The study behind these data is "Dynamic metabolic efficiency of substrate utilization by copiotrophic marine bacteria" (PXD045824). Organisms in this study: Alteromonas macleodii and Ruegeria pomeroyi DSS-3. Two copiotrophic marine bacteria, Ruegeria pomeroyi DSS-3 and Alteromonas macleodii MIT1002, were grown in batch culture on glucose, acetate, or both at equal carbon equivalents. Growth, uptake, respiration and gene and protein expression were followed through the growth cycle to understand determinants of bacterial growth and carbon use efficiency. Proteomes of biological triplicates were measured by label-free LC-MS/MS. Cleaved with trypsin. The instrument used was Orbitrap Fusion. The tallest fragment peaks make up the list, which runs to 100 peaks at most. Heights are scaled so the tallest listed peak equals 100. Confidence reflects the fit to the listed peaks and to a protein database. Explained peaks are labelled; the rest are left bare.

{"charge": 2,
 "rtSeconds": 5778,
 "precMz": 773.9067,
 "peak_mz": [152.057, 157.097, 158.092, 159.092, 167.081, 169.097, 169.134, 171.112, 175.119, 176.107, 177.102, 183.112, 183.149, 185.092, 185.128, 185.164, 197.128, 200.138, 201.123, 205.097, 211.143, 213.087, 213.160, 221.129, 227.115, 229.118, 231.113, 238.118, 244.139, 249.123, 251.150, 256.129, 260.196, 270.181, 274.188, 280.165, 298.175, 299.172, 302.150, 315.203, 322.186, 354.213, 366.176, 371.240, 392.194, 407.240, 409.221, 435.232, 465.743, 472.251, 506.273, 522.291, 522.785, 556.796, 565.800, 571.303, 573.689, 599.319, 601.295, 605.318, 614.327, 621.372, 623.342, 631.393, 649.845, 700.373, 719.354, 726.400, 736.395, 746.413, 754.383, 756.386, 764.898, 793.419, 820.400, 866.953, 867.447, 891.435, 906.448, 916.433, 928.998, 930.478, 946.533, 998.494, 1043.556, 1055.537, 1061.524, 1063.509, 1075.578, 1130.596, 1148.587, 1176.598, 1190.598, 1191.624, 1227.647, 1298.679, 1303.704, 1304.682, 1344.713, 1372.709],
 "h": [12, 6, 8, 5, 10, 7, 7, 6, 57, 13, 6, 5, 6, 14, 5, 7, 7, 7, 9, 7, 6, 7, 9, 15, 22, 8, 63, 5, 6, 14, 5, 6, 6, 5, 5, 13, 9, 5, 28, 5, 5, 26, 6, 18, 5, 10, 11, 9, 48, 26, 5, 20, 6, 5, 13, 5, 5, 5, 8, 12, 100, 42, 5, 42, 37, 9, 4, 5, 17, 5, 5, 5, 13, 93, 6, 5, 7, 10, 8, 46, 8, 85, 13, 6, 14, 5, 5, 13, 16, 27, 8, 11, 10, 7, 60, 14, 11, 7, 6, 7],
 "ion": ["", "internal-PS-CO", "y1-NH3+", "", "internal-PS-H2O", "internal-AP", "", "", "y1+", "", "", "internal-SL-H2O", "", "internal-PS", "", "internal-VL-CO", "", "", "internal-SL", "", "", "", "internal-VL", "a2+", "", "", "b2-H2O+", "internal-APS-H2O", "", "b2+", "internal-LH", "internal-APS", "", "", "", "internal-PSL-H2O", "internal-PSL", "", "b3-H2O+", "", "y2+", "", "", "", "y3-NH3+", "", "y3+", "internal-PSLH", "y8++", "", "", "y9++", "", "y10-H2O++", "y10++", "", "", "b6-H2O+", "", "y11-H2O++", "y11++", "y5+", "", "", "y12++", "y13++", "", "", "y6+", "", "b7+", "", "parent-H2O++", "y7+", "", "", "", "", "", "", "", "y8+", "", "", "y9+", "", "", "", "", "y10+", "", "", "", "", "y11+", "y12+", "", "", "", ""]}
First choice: FTAPSLHGDVLSFR
Probability correct: 99%
Modifications: none
Precursor error: +3.1 ppm
Matched intensity: 63%
Bonds covered: 12 of 13
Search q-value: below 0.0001
From protein: Thioesterase family protein (SPO0786, Q5LVB6)
Location: 63-76
Taxon: Ruegeria pomeroyi
Precursor neutral mass: 1545.799 Da
Residues whose order the peaks leave open: V10-L11